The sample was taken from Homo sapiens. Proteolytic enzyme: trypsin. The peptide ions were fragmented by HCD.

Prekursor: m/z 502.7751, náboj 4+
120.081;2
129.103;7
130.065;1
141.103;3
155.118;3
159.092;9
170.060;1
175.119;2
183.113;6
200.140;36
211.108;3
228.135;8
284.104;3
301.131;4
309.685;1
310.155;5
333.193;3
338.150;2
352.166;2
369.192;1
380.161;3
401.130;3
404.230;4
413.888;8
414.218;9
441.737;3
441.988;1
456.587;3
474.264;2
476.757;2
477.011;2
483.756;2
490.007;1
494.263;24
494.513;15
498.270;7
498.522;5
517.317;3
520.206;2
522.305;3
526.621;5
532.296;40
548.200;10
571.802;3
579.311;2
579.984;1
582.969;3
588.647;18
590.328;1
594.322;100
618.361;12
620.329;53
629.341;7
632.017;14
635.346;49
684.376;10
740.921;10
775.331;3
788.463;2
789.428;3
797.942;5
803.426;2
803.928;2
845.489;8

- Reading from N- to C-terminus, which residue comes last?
  Arginine, i.e. R.

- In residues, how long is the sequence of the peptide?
  Residues: 16.

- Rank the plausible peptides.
  NLWNLKPFTTRDFSIR
P(correct): 0.99

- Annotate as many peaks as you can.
  175.12 [y1 +R], 522.31 [y4 +FSI], 498.27 [y8 2+], 571.80 [y9 2+ +F], 620.33 [y10 2+ +P], 413.89 [y10 3+], 684.38 [y11 2+ +K], 456.59 [y11 3+], 740.92 [y12 2+ +L], 797.94 [y13 2+ +N], 532.30 [y13 3+], 594.32 [y14 3+ +W], 632.02 [y15 3+ +L], 474.26 [y15 4+], 228.14 [b2 +NL], 414.22 [b3 +W], 789.43 [y13-NH3 2+], 211.11 [b2-NH3], 200.14 [a2], 498.52 [parent-NH3 4+], 301.13 [internal-WN], 120.08 [immonium F], 159.09 [immonium W]